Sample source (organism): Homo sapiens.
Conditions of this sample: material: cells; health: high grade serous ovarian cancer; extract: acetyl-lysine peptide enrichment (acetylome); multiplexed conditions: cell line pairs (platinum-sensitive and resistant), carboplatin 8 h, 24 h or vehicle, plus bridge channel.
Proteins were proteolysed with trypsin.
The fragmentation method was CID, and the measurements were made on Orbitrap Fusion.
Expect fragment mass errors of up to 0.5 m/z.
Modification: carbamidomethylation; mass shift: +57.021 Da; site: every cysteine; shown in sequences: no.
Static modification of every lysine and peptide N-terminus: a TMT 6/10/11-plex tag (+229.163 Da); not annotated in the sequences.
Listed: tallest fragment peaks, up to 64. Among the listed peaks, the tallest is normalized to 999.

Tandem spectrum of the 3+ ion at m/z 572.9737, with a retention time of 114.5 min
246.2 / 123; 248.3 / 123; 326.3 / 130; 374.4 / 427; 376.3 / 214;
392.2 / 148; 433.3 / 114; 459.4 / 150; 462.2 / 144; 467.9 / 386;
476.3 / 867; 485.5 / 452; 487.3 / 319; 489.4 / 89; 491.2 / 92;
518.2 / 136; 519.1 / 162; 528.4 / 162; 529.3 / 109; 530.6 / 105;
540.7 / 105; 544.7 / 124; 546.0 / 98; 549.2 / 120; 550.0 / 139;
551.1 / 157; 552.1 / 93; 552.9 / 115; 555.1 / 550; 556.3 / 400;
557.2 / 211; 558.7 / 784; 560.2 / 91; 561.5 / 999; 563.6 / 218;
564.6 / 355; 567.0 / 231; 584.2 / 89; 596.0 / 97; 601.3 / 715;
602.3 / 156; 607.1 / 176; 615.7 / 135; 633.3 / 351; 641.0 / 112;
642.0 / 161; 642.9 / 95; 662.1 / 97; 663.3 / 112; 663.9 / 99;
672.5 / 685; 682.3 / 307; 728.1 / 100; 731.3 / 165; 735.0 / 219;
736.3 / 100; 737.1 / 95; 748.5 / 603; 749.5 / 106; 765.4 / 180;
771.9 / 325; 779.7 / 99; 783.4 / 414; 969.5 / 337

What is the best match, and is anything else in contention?
#1 AFAYTWFNLQAR [near certain, 99%]

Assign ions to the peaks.
246.2: y2, 467.9: y7++, 476.3: b6-H2O++, 485.5: b6++, 487.3: y4, 518.2: y8++, 550.0: b7-H2O++, 558.7: b7++, 601.3: y5, 602.3: y5 13C, 615.7: b8++, 672.5: b9++, 682.3: b4, 748.5: y6, 749.5: y6 13C, 765.4: b5-H2O, 771.9: b11++, 783.4: b5, 969.5: b6

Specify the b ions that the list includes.
b4, b5, b6, b7, b8, b9 and b11.

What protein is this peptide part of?
Nuclear factor 1 C-type (NFIC, P08651), residues 26 to 37 (shared; other genes: 1).